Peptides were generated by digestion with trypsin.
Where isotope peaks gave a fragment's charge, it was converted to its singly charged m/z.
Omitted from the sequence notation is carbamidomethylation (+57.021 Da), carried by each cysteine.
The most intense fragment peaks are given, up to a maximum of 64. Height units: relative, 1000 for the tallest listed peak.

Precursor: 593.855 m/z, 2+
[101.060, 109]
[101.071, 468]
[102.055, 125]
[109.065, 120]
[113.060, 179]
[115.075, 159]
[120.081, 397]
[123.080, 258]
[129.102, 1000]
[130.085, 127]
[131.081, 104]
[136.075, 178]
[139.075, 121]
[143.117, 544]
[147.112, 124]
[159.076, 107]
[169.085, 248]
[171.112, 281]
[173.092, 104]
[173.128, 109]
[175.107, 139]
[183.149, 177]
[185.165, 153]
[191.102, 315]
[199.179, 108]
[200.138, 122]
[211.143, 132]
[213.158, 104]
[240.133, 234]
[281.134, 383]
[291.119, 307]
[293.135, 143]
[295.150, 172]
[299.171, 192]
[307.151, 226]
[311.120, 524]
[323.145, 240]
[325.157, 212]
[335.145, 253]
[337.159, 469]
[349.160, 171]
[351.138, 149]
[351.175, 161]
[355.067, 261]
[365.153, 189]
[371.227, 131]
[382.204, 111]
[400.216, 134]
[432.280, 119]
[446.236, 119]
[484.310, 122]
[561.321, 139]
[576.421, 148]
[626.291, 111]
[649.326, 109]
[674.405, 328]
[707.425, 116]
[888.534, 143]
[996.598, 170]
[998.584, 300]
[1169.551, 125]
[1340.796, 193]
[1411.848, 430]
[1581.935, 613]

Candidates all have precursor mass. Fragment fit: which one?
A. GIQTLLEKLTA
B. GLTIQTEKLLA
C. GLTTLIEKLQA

A (GIQTLLEKLTA). Count of matched b and y ions: 9 for A, 2 for B and 1 for C.

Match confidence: high
Identified fragments: 143.117 (a2) | 101.071 (imm. Q) | 674.405 (y6) | 191.102 (y2) | 998.584 (y9-H2O) | 171.112 (b2) | 299.171 (b3) | 996.598 (b9) | 888.534 (y8) | 561.321 (y5) | 400.216 (b4) | 371.227 (internal LEK) | 102.055 (imm. E) | 484.310 (internal LLEK) | 432.280 (y4) | 382.204 (b4-H2O) | 173.092 (y2-H2O)